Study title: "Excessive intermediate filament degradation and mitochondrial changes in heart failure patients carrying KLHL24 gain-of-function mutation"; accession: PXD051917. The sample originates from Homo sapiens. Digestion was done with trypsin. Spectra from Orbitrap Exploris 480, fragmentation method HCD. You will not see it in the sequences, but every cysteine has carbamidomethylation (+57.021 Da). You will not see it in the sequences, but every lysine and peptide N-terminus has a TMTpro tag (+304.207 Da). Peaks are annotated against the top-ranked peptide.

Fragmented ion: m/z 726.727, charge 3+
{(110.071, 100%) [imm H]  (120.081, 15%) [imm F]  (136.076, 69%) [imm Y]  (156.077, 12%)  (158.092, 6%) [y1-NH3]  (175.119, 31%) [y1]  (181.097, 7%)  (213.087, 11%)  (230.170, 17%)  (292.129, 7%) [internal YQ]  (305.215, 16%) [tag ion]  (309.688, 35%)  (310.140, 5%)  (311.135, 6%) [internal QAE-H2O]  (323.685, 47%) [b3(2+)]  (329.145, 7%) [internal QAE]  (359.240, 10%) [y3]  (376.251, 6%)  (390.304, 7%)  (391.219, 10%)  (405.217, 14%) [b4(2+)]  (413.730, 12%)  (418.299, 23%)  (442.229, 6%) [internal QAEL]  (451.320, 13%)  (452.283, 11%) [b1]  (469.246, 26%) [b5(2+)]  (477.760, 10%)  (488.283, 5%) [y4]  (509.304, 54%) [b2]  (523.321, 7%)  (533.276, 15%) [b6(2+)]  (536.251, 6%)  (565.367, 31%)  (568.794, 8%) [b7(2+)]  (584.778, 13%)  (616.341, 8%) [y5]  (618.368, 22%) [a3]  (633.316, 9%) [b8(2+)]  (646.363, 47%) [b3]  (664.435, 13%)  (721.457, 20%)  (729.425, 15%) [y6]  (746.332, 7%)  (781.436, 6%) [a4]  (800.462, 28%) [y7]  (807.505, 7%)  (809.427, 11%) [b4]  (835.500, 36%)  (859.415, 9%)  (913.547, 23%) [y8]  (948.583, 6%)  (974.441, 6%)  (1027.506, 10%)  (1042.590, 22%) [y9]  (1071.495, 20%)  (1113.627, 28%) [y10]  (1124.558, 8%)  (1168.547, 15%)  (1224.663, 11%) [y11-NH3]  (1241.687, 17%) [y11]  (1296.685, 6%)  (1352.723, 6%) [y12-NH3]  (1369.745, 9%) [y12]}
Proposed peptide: FGHYQQAELALQEAIR, secure, 99%
Chemical formula: C92[13C]7H153N25[15N]2O28
Intensity explained: 65%
From protein: Anaphase-promoting complex subunit 5 (ANAPC5, Q9UJX4)
Protein's organism: Homo sapiens
Observed mass: 2177.159 Da